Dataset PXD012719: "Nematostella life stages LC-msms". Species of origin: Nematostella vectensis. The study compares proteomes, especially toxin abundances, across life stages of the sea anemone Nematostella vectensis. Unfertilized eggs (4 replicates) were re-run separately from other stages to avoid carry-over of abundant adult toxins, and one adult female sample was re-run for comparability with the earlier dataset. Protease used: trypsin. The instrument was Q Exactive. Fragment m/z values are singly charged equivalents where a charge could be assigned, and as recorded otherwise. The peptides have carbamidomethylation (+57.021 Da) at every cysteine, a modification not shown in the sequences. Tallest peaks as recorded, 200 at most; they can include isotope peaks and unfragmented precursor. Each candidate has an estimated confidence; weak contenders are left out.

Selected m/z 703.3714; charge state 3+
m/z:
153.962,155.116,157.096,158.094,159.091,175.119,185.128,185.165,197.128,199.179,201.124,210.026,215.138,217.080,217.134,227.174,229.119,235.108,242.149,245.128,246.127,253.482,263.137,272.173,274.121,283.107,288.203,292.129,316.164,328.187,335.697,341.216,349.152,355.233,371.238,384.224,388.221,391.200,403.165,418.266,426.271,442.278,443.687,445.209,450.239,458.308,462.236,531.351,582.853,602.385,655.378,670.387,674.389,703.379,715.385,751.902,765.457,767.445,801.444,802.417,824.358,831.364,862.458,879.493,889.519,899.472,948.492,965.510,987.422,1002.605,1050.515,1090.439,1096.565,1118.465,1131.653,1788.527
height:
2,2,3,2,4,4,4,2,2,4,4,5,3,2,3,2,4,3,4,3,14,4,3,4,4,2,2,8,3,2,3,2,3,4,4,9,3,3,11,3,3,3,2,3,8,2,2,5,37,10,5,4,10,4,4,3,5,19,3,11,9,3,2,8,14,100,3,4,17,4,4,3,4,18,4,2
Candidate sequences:
1) LLNYAVYQMLPSSWAVPR | 0.99
Modified residues: none; Elemental formula: C99H150N24O25S; Precursor error: -0.0 ppm; Matched intensity: 37%; Bond coverage: 12 of 17; Protein: Fibronectin type-III domain-containing protein (NEMVEDRAFT_v1g242500, A7S317); Residues: 136-153; Measured neutral mass: 2107.092 Da
Ion assignments:
175.119  y1+
272.173  y2+
371.238  y3+
442.278  y4+
715.385  y6+
802.417  y7+
899.472  y8+
450.239  y8++
227.174  b2+
341.216  b3+
674.389  b6+
965.510  b8+
1096.565  b9+
158.094  y1-NH3+
948.492  b8-NH3+
199.179  a2+
349.152  internal-NYA
391.200  internal-LNY
462.236  internal-LNYA
159.091  immonium W